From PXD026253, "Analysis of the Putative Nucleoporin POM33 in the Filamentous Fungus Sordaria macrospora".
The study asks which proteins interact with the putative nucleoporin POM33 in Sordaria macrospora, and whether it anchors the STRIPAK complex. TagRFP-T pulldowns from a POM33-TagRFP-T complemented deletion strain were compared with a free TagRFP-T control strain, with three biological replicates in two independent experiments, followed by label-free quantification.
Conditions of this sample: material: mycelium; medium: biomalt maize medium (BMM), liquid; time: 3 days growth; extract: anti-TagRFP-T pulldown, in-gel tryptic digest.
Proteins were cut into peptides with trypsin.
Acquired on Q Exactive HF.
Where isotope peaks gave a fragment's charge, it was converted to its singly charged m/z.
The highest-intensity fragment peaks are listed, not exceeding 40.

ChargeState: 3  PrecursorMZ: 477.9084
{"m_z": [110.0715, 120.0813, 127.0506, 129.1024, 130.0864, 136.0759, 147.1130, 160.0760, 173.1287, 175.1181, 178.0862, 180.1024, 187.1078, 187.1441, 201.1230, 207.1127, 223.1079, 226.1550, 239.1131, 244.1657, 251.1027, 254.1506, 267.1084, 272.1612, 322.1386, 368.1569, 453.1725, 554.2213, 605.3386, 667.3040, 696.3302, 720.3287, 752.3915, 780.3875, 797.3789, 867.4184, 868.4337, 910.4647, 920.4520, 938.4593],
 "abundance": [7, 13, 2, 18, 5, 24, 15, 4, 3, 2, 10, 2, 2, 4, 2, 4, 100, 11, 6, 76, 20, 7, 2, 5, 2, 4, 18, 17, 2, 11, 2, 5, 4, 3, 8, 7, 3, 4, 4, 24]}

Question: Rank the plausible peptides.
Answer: SYASIITHEADPK - high, 99%

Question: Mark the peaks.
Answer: y1 = 147.1130 | y2 = 244.1657 | y3++ = 180.1024 | y6 = 696.3302 | y7 = 797.3789 | y8 = 910.4647 | b2 = 251.1027 | b3 = 322.1386 | y1-H2O = 129.1024 | y1-NH3 = 130.0864 | y2-H2O = 226.1550 | a2 = 223.1079 | internal SI-CO = 173.1287 | internal SI = 201.1230 | internal TH = 239.1131 | internal ASI-H2O = 254.1506 | internal HE = 267.1084 | internal ASI = 272.1612 | internal THE = 368.1569 | internal HEAD = 453.1725 | immonium H = 110.0715 | immonium Y = 136.0759